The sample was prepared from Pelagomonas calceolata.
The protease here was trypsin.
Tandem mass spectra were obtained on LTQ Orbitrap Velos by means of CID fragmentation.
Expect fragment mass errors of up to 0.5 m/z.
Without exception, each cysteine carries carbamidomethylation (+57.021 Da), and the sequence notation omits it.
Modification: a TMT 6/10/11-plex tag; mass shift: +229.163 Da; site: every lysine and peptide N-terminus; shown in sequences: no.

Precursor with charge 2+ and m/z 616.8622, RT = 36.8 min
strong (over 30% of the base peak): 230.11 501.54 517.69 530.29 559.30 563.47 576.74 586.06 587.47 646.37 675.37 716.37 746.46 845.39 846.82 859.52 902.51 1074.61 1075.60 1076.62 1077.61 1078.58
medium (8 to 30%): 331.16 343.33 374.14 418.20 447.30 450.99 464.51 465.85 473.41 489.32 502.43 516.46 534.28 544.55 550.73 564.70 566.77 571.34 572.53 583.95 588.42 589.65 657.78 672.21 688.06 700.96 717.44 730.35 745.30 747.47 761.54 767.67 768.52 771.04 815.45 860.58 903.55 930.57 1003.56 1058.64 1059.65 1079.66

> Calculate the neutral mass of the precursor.
It comes to 1231.710 Da, via (m/z − 1.00728) × 2.

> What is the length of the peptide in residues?
Number of residues: 10.

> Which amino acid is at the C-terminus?
R, arginine.

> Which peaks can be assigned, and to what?
374.14 [y3], 716.37 [y7], 815.45 [y8], 902.51 [y9], 331.16 [b1], 418.20 [b2], 675.37 [b5], 746.46 [b6], 859.52 [b7], 930.57 [b8], 1058.64 [b9], 489.32 [a3], 717.44 [y7 iso1], 747.47 [b6 iso1], 860.58 [b7 iso1], 903.55 [y9 iso1], 1059.65 [b9 iso1]

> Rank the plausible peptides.
TSVSAAIAQR (very high)

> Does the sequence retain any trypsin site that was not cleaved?
Missed cleavages: none.